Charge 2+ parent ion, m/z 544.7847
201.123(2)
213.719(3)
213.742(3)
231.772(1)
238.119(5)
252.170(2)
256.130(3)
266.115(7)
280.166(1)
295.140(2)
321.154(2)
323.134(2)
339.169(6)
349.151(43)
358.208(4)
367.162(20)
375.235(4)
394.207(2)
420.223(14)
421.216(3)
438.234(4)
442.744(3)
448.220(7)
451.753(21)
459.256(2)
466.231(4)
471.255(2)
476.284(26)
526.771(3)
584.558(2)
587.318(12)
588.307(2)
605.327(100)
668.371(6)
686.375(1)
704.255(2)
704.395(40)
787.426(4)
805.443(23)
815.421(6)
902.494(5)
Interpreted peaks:
375.235,y2
476.284,y3
605.327,y4
704.395,y5
805.443,y6
902.494,y7
451.753,y7^2
358.208,y2-NH3
459.256,y3-NH3
587.318,y4-H2O
787.426,y6-H2O
442.744,y7-H2O^2
471.255,y8-H2O^2
266.115,b3-H2O
367.162,b4-H2O
466.231,b5-H2O
256.130,a3
201.123,internal TV
Call: EGPTVETK[Lactyl]R
Certainty: probable, 90%
PTMs: lactylation on K8; Elemental formula: C45H77N13O18; Mass error: +3.6 ppm; Backbone bonds with an ion: 6 of 8; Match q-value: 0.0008; From protein: Uncharacterized protein KIAA1143 (KIAA1143, Q96AT1); Position in protein: 29-37; Taxon: Homo sapiens

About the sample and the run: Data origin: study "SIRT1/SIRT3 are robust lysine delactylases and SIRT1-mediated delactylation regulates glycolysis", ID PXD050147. The sample analysed here came from Homo sapiens. The sample: strain: HepG2; material: cells; health: hepatoblastoma; genotype: wild type; extract: lysine lactylation peptide enrichment (pan anti-Kla). Digestion: trypsin. For these measurements the instrument was Q Exactive HF and fragmentation was done by HCD.